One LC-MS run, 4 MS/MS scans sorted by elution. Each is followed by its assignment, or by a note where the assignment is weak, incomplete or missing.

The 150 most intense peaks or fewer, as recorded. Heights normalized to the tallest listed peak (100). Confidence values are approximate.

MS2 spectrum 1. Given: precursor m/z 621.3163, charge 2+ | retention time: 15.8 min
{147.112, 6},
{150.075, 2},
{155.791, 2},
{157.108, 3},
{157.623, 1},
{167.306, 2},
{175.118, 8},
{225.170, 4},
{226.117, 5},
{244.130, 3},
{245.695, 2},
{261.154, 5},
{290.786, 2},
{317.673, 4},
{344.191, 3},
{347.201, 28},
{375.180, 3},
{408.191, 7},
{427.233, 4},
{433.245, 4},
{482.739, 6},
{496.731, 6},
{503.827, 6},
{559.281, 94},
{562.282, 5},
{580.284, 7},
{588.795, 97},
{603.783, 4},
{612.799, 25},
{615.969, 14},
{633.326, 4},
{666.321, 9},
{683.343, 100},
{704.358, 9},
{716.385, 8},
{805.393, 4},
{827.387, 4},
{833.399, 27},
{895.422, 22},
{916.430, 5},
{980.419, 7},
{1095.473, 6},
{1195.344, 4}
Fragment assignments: y1 +R 175.118 | y3 +AT 347.201 | y5 +PD 559.281 | b6 683.343 | b8 +PD 895.422 | y1-H2O 157.108 | b6-NH3 666.321 | p-NH3²⁺ 612.799
Putative IDs:
- RLSPNDPDATR (prob. 40%)

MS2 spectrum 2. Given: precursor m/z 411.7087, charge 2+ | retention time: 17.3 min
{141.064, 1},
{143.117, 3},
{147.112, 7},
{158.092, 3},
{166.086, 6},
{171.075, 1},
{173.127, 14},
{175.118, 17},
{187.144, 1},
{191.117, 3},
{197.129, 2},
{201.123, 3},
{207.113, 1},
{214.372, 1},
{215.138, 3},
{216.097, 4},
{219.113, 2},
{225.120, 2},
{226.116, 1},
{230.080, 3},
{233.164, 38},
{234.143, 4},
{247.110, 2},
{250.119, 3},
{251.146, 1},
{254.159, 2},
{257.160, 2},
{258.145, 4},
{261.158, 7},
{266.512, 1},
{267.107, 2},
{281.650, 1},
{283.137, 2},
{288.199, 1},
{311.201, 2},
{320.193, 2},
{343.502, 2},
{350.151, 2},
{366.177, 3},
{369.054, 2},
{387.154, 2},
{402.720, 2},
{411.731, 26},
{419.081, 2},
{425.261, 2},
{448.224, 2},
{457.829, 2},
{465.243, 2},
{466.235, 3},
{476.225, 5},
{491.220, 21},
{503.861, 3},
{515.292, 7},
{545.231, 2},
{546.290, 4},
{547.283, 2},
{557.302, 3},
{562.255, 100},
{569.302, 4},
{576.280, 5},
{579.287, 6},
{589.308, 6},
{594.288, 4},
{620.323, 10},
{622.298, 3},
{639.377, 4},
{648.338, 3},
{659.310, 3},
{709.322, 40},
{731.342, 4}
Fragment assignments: y1 +R 175.118 | y4 +SND 491.220 | y5 +A 562.255 | y6 +F 709.322 | b2 +LF 261.158 | y1-NH3 158.092 | y5-NH3 545.231 | a2 233.164 | int(FA-CO) 191.117 | int(FA) 219.113
Putative IDs:
- LFASNDR (prob. 55%)

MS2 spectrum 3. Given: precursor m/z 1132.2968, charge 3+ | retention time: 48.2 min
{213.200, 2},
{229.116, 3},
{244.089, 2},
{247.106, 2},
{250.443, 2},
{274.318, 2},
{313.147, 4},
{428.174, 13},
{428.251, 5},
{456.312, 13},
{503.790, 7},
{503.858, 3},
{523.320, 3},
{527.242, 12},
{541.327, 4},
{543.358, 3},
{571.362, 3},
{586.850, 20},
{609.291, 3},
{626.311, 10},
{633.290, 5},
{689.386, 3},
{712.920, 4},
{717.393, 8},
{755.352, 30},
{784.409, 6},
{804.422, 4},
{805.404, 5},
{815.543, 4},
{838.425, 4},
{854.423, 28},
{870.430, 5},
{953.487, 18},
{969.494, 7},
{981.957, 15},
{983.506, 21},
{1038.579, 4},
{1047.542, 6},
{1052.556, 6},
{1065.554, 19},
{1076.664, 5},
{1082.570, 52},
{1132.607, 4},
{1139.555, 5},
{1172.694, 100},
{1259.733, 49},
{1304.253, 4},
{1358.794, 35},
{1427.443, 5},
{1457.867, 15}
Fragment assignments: none
Putative IDs: none found

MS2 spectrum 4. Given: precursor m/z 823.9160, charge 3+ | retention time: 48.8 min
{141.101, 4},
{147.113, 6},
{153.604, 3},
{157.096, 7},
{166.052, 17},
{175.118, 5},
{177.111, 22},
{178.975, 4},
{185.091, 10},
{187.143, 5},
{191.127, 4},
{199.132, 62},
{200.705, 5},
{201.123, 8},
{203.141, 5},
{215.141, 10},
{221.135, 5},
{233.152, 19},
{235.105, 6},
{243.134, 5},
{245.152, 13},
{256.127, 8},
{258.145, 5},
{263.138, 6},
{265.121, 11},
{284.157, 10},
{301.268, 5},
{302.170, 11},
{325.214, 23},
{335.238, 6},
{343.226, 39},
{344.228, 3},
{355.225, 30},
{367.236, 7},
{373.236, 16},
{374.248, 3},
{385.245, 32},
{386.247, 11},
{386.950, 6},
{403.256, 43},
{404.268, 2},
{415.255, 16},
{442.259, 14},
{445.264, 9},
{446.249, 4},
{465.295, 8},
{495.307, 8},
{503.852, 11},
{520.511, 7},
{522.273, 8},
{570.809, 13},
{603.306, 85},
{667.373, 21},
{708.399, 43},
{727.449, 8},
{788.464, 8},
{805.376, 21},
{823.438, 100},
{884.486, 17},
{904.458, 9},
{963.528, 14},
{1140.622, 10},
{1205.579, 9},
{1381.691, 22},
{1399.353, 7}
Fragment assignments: none
Putative IDs: unknown

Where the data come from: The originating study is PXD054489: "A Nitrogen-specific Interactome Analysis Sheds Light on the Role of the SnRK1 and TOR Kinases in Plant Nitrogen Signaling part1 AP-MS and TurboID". The sample comes from Arabidopsis thaliana. The study maps nitrogen-dependent interactomes of the SnRK1 and TOR kinase complexes in Arabidopsis PSB-D cell suspension cultures. Bait fusions were analysed by GSrhino affinity purification or TurboID proximity labeling, in triplicate, under 48 h nitrogen starvation or after 1 mM KNO3 repletion (15 min or 1 h), with wild-type or GFP-TurboID negative controls. AP-MS: IgG magnetic bead purification of GSrhino baits, on-bead Trypsin/Lys-C digest. PL-MS: TurboID biotinylation, streptavidin enrichment under denaturing conditions, on-bead digest plus acid elution. Nano-LC on 50 cm µPAC C18 column, Q Exactive DDA top5, positive mode. The proteins underwent trypsin digestion. Acquisition was done on Q Exactive.